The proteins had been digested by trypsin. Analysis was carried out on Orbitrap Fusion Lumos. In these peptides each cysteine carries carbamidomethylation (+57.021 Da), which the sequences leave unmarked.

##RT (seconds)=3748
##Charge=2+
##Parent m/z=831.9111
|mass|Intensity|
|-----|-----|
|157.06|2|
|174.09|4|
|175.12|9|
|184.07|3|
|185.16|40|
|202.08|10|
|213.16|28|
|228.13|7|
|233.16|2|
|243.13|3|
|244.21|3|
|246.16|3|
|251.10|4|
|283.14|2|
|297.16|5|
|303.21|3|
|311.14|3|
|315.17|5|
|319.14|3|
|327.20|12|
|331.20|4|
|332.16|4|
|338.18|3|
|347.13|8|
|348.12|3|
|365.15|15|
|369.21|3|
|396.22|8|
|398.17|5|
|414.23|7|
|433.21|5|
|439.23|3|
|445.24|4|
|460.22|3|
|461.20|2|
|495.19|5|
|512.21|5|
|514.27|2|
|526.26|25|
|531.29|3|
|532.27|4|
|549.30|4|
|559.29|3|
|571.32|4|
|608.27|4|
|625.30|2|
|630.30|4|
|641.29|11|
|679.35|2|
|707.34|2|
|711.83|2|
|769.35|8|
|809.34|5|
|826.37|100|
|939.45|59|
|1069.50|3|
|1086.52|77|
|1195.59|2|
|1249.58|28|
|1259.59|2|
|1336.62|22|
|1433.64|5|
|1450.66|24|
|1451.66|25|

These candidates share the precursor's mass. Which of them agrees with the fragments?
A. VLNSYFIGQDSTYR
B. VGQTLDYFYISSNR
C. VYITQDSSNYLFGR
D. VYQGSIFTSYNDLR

Final answer: A, VLNSYFIGQDSTYR. b and y ions matched in the spectrum: 16 for A, 1 for B, 1 for C and 1 for D.

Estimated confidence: 99%
Peak annotations: 175.12 is y(1), 338.18 is y(2), 439.23 is y(3), 526.26 is y(4), 641.29 is y(5), 769.35 is y(6), 826.37 is y(7), 939.45 is y(8), 1086.52 is y(9), 1249.58 is y(10), 625.30 is y(10)^2, 1336.62 is y(11), 1450.66 is y(12), 213.16 is b(2), 327.20 is b(3), 414.23 is b(4), 809.34 is y(7)-17, 1069.50 is y(9)-17, 1433.64 is y(12)-17, 396.22 is b(4)-18, 559.29 is b(5)-18, 707.34 is b(6)-17, 185.16 is a(2), 174.09 is int(NS-28), 184.07 is int(NS-18), 202.08 is int(NS), 228.13 is int(LN), 251.10 is int(SY), 283.14 is int(YF-28), 297.16 is int(LNS-18), 311.14 is int(YF), 315.17 is int(LNS), 347.13 is int(NSY-18), 365.15 is int(NSY), 398.17 is int(SYF), 512.21 is int(NSYF), 1451.66 is y(12) isotope